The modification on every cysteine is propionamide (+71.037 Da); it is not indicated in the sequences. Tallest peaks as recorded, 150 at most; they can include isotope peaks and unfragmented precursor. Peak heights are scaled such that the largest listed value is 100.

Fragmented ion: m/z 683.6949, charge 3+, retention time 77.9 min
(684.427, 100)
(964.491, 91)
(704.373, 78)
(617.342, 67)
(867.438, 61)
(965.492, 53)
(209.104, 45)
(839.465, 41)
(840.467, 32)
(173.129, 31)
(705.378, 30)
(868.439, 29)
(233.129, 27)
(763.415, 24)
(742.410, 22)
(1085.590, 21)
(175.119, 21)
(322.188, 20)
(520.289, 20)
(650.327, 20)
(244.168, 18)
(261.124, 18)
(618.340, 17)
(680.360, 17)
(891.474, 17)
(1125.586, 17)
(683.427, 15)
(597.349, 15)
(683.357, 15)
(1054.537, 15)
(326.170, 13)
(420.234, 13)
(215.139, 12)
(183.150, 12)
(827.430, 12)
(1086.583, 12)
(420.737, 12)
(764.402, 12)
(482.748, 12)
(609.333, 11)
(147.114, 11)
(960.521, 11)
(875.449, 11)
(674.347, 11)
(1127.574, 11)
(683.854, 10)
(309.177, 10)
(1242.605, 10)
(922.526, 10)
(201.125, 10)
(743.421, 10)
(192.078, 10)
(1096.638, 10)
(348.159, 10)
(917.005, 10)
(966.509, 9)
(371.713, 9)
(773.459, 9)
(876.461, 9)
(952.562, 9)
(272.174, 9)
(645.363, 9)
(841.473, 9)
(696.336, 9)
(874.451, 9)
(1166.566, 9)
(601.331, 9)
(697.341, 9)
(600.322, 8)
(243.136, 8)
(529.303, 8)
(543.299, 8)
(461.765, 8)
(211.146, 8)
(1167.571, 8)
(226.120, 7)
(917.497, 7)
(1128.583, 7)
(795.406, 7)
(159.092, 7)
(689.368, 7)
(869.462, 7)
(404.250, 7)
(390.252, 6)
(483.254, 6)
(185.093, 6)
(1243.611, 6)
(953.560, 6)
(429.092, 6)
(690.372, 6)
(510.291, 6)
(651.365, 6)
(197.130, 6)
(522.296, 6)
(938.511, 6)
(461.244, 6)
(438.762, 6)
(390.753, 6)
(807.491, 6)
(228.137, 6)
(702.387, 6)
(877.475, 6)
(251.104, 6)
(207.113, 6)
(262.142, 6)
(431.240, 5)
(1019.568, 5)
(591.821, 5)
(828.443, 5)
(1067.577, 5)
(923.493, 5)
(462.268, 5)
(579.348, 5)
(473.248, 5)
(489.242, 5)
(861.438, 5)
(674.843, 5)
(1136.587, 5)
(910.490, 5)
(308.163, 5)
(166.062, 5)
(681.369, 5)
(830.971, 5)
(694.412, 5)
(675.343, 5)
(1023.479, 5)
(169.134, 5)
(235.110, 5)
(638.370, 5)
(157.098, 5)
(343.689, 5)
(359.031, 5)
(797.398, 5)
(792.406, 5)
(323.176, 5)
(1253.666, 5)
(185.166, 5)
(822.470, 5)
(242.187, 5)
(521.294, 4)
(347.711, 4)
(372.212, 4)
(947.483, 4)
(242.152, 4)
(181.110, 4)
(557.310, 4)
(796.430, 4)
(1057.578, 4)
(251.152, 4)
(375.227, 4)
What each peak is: 175.12 y1 +R; 520.29 y4 +PTF; 617.34 y5 +P; 309.18 y5++; 704.37 y6 +S; 867.44 y7 +Y; 964.49 y8 +P; 482.75 y8++; 1127.57 y9 +Y; 1242.61 y10 +D; 209.10 b2 +AH; 322.19 b3 +I; 597.35 b5 +KF; 694.41 b6 +P; 347.71 b6++; 807.49 b7 +I; 404.25 b7++; 922.53 b8 +D; 461.77 b8++; 1085.59 b9 +Y; 543.30 b9++; 591.82 b10++ +P; 600.32 y5-NH3; 343.69 y6-H2O++; 947.48 y8-NH3; 579.35 b5-H2O; 1067.58 b9-H2O; 181.11 a2; 157.10 int(SP-CO); 183.15 int(PI-CO); 185.09 int(SP); 211.15 int(PI); 233.13 int(YP-CO); 242.19 int(IK); 251.10 int(YS); 251.15 int(HI); 261.12 int(YP); 326.17 int(PID); 348.16 int(PYS); 462.27 b8++ isotope; 483.25 y8++ isotope; 521.29 y4 isotope; 618.34 y5 isotope; 705.38 y6 isotope; 868.44 y7 isotope; 965.49 y8 isotope; 1128.58 y9 isotope; 1243.61 y10 isotope
Call: AHIKFPIDYPYSPPTFR 0.99
Chemical formula: C100H141N23O24
Precursor error: +5.3 ppm
Explained intensity: 45%
Bond coverage: 12 of 16
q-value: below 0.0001

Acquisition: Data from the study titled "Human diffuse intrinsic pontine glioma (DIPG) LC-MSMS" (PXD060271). Species: Homo sapiens. Peptides were produced with trypsin as the protease. These are HCD spectra acquired on Q Exactive HF.